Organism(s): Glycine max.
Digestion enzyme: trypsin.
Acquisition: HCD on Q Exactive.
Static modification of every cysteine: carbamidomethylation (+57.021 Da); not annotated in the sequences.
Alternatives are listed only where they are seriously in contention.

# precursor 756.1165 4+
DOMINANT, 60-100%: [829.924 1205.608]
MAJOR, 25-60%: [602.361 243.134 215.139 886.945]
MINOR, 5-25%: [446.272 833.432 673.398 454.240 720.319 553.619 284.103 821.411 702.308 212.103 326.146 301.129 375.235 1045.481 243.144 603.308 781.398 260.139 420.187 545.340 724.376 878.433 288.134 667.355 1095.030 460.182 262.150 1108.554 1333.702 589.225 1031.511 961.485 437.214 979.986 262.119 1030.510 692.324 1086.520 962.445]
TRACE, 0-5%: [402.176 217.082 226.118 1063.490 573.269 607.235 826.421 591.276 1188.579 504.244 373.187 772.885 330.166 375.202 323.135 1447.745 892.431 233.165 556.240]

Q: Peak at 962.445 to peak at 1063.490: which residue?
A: The two peaks differ by 101.045; this matches threonine (T), residue mass 101.048.

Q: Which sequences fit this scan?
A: IESEGGFIETWNPNNKPFQCAGVALSR (prob. 99%)

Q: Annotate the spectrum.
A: 262.150 y2, 375.235 y3, 446.272 y4, 545.340 y5, 602.361 y6, 673.398 y7, 833.432 y8, 961.485 y9, 1108.554 y10, 1205.608 y11, 603.308 y11^2, 1333.702 y12, 667.355 y12^2, 1447.745 y13, 724.376 y13^2, 781.398 y14^2, 829.924 y15^2, 553.619 y15^3, 886.945 y16^2, 979.986 y17^2, 1030.510 y18^2, 243.134 b2, 330.166 b3, 720.319 b7, 962.445 b9, 1063.490 b10, 1188.579 y11-17, 772.885 y14-17^2, 821.411 y15-17^2, 878.433 y16-17^2, 702.308 b7-18, 1045.481 b10-18, 215.139 a2, 692.324 a7, 212.103 int. NP, 217.082 int. ES, 243.144 int. NK, 260.139 int. TW-28, 262.119 int. GGF, 288.134 int. TW, 301.129 int. WN, 326.146 int. NPN, 373.187 int. PFQ, 375.202 int. GGFI, 402.176 int. TWN, 454.240 int. PNNK

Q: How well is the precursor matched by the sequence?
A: Calculation gives m/z 756.1185, hence an error of -2.7 ppm.

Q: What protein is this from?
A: Glycinin G2 (GY2, P04405), residues 42 to 68 (other genes whose proteins hold it: 1).

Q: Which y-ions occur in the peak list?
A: y2, y3, y4, y5, y6, y7, y8, y9, y10, y11, y12, y13, y14, y15, y16, y17 and y18.

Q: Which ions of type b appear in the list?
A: b2, b3, b7, b9 and b10.